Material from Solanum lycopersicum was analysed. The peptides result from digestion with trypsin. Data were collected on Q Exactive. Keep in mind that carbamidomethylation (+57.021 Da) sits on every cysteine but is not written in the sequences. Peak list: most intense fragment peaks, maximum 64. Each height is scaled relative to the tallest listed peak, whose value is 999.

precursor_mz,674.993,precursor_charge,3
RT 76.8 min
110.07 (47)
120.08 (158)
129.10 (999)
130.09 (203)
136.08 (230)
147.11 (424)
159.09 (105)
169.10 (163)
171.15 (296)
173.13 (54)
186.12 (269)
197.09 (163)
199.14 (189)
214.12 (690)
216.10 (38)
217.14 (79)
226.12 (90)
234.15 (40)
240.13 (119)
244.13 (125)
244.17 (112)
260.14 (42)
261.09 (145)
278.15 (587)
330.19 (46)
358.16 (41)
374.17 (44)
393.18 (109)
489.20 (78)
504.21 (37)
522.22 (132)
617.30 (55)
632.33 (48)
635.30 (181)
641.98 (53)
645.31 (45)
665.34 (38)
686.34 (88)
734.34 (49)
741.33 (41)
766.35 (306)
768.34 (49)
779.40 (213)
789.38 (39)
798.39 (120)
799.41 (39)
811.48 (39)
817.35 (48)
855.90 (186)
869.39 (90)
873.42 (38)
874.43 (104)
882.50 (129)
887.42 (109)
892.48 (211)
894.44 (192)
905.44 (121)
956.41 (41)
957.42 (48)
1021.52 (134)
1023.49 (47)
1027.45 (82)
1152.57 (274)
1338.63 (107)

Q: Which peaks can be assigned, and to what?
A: y1 +K 147.11; y2 +M 278.15; y3 +D 393.18; y3++ 197.09; y4 +E 522.22; y5 +I 635.30; y6 +M 766.35; y7 +K 894.44; y8 +E 1023.49; y11 +SDL 1338.63; y12++ +E 734.34; y13++ +K 798.39; y14++ +D 855.90; y15++ +V 905.44; y16+++ +N 641.98; b2 +VN 214.12; b8 887.42; b15++ 873.42; y1-H2O 129.10; y1-NH3 130.09; y2-H2O 260.14; y4-H2O 504.21; y5-H2O 617.30; y13-H2O++ 789.38; a2 186.12; internal DK 244.13; internal DLE 358.16; internal MIE 374.17; internal MIED 489.20

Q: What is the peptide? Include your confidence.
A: VNVDKESDLEKMIEDMK
Chance of being right: 99%
Probably co-isolated: VVMELFADTTPK (2+), giving b2 199.14; y2 244.17; b3 330.19; y6 632.33; y7 779.40; y8 892.48; y9 1021.52; y10 1152.57